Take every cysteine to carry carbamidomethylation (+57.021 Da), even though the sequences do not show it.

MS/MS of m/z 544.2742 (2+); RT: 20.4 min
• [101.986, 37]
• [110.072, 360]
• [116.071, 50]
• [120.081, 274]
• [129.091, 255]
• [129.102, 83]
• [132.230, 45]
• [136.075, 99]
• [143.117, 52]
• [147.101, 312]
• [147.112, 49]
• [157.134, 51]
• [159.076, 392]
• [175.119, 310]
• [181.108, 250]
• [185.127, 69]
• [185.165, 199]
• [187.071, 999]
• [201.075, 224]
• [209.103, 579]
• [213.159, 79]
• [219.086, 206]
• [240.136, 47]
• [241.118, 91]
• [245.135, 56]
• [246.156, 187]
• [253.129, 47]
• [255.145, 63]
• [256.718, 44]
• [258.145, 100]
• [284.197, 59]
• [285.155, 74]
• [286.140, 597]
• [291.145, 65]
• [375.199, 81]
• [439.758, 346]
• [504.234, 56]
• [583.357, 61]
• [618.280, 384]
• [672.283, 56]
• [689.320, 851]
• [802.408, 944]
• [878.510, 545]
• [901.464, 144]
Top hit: DAVLANEEAR [very strong]
Bonds covered: 8 of 9 | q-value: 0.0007 | Protein: Annexin (Os02g0753800, Q0DXH5) | Species: Oryza sativa | Stretches of unproven order: D1-A2
Peaks accounted for: 157.134 = internal LA-CO, 159.076 = a2, 175.119 = y1, 185.127 = internal LA, 185.165 = internal VL-CO, 187.071 = b2, 213.159 = internal VL, 246.156 = y2, 258.145 = a3, 284.197 = internal AVL, 286.140 = b3, 375.199 = y3, 504.234 = y4, 618.280 = y5, 689.320 = y6, 802.408 = y7, 901.464 = y8

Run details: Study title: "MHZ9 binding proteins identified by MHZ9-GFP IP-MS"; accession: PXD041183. The sample comes from Oryza sativa. Sample details: material: etiolated seedlings; treatment: ethylene; dose: 10 μL/L; time: 8 h ethylene, 2-day-old seedlings; extract: GFP-Trap immunoprecipitation. The digesting enzyme was trypsin. These spectra were measured on Q Exactive.